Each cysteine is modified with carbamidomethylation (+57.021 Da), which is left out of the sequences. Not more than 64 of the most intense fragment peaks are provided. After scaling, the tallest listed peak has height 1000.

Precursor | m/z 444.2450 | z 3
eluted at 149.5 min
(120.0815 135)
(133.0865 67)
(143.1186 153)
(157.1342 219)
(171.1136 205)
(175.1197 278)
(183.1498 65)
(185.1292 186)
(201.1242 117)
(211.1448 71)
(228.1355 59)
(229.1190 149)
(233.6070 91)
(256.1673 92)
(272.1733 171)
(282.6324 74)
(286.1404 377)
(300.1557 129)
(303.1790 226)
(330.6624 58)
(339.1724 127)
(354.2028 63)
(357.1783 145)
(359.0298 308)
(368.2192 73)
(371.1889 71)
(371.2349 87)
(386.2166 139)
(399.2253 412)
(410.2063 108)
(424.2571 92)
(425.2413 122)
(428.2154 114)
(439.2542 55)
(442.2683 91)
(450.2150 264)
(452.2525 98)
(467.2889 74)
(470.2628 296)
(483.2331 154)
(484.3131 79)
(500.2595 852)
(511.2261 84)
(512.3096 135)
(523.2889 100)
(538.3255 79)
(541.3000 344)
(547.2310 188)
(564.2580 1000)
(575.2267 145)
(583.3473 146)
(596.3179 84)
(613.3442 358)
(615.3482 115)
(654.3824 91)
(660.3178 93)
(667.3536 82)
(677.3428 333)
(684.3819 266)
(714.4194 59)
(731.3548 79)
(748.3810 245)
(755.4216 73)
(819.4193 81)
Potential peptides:
1. IGLDLAALNM(ox)QR	secure
Calculated monoisotopic mass: 1329.7075 Da
Mass error: +4.3 ppm
Bonds covered: 9 of 11
Protein match: Eosinophil peroxidase (EPX, P11678)
Residues: 551-562
Order not fixed by the main ion series: I1-G2, L3-D4
Peak annotations:
ion	m/z
a2	143.1186
b2	171.1136
y1	175.1197
internal LAA	256.1673
y4^2	282.6324
internal GLD	286.1404
internal DLA	300.1557
y2	303.1790
y5-NH3^2	330.6624
y5^2	339.1724
y3-CH4SO	386.2166
b4	399.2253
y3	450.2150
a5	484.3131
y4-CH4SO	500.2595
b5	512.3096
y4-NH3	547.2310
y4	564.2580
b6	583.3473
y5-CH4SO	613.3442
b7	654.3824
y5-NH3	660.3178
y5	677.3428
y6-CH4SO	684.3819
y6-NH3	731.3548
y6	748.3810
y7-CH4SO	755.4216
y7	819.4193

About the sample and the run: The sample material stems from Homo sapiens. Conditions of this sample: material: colorectal tissue, microdissected cells (FFPE); clinical group: cancer. The protein sample was treated with trypsin for digestion. Fragmentation: HCD.